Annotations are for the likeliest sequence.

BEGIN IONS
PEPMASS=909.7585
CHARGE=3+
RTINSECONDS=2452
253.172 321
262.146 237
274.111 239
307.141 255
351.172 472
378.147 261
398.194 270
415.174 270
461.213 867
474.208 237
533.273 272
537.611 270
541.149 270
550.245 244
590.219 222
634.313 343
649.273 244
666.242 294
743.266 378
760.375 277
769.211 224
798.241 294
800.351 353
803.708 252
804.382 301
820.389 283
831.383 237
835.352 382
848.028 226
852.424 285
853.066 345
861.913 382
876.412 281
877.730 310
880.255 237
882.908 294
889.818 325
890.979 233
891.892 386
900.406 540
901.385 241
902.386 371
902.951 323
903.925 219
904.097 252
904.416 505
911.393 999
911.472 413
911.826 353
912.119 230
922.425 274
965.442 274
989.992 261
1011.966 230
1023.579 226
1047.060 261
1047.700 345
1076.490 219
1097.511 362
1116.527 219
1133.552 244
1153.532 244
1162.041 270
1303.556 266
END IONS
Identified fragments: y8 (820.389), y19^2 (1011.966), y22^2 (1133.552), y23^2 (1162.041), y25^3 (853.066), b6 (533.273), b7 (634.313), y23-17^2 (1153.532), parent-17^3 (904.097)
Match: VAFSGATAC[Carbamidomethyl]VAHVDGVDLHVANTGDSR[Deamidated]
Chance of being right: 0.20
Other possibilities: VAFSGATAC[Carbamidomethyl]VAHVDGVDLHVAN[Deamidated]TGDSR (prob. 0.15)
These differ only in where the modification sits.
Measured neutral mass: 2726.254 Da

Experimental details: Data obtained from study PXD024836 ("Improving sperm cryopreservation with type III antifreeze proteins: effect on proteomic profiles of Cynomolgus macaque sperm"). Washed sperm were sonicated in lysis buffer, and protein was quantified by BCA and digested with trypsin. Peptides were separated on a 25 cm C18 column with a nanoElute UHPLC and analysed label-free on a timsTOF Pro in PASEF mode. Recorded for this sample: organism: Macaca fascicularis; material: sperm. Proteolytic enzyme: trypsin. Recorded on timsTOF Pro.